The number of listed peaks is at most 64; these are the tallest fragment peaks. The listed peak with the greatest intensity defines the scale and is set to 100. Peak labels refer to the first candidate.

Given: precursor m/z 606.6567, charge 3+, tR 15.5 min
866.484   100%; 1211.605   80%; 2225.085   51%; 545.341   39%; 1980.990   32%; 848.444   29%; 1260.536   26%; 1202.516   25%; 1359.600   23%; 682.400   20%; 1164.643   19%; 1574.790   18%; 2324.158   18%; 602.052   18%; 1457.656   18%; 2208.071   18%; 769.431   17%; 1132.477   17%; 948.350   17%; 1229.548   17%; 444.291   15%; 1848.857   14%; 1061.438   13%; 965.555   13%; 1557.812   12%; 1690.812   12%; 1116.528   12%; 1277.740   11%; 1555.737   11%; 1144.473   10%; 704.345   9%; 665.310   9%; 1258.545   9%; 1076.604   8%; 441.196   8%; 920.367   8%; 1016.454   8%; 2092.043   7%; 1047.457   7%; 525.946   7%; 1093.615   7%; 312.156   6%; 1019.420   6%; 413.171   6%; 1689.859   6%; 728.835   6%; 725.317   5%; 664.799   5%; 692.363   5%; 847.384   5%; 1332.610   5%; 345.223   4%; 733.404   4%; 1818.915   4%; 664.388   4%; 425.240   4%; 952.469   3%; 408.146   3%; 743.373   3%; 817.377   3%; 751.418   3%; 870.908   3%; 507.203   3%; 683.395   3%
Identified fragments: 345.223 -> y3; 444.291 -> y4; 545.341 -> y5; 664.388 -> y6-H2O; 682.400 -> y6; 751.418 -> y7-H2O; 769.431 -> y7; 866.484 -> y8; 952.469 -> b8; 965.555 -> y9; 1093.615 -> y10; 1164.643 -> y11; 1277.740 -> y12; 1557.812 -> y14-NH3; 1689.859 -> y15
Candidate peptides:
  KDC[Carbamidomethyl]HLAQVPSHTVVAR (99%)
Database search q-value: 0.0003
Protein match: Serotransferrin (TF, P02787)
Organism: Homo sapiens
Measured neutral mass: 1816.948 Da
Peptide ends: one end was not made by the enzyme
Order not shown by the fragments: D2-H4, V14-R16

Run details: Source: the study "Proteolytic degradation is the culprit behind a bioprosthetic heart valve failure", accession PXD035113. The analysed material came from Homo sapiens. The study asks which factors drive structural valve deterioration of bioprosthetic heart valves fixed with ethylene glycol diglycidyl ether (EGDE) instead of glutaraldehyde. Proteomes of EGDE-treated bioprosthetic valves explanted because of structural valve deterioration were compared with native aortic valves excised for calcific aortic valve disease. The digestion used trypsin. What were the spectra measured on? maXis.